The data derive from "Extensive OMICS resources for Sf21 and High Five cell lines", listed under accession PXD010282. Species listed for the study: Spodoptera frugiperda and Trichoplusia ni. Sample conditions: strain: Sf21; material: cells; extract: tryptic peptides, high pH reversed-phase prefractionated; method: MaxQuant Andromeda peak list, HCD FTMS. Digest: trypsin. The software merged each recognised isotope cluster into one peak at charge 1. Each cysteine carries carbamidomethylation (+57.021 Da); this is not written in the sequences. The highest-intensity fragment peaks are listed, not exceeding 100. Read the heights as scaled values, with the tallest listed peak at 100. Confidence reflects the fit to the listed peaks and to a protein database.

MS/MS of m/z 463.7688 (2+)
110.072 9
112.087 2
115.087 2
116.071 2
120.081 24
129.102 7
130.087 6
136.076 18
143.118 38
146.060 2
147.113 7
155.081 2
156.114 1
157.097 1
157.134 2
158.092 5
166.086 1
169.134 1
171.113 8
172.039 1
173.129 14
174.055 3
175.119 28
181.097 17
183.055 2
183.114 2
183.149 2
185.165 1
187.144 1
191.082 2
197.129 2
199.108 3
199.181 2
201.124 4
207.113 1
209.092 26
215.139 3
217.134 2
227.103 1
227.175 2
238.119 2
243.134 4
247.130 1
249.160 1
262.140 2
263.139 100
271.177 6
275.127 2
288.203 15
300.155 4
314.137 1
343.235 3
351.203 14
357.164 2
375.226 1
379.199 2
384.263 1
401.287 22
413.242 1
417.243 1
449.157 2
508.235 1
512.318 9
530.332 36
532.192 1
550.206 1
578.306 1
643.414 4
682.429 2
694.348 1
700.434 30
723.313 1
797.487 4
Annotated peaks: 112.087 immonium R-NH3, 158.092 y1-NH3, 175.119 y1, 199.108 a2, 209.092 b2-H2O, 227.103 b2, 271.177 y2-NH3, 288.203 y2, 300.155 internal GLE, 379.199 b4-H2O, 384.263 y3-NH3, 401.287 y3, 413.242 internal GLEL, 508.235 b5-H2O, 512.318 y4-H2O, 530.332 y4, 643.414 y5, 682.429 y6-H2O, 700.434 y6, 797.487 y7
Likeliest peptide: EPGLELLR
Assignment confidence: high, 99%
Matched intensity: 38% | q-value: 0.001 | Measured neutral mass: 925.523 Da | Order not shown by the fragments: none